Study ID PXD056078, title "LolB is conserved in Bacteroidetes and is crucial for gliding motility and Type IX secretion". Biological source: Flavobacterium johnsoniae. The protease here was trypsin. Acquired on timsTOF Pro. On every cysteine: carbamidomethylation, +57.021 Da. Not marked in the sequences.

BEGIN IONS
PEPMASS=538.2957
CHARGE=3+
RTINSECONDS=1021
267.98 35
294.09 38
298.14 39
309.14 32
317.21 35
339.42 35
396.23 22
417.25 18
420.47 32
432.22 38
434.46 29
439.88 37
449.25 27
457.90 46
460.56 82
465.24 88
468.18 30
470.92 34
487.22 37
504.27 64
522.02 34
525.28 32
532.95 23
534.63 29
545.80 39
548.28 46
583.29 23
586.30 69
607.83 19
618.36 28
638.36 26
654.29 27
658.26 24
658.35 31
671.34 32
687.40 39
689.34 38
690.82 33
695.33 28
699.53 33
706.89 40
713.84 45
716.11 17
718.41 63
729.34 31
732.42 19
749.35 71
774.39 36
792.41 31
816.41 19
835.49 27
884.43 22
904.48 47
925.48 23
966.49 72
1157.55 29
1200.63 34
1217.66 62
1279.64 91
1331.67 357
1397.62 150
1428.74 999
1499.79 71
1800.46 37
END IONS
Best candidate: LAPNQGKGETISVNGK (70%); IAPNQGKGETISVNGK (30%)
Annotated peaks under the best match: 417.25: y4 | 504.27: y5 | 718.41: y7 | 904.48: y9 | 1217.66: y12 | 1331.67: y13 | 1428.74: y14 | 1499.79: y15 | 396.23: b4 | 1200.63: y12-NH3 | 525.28: int PNQGK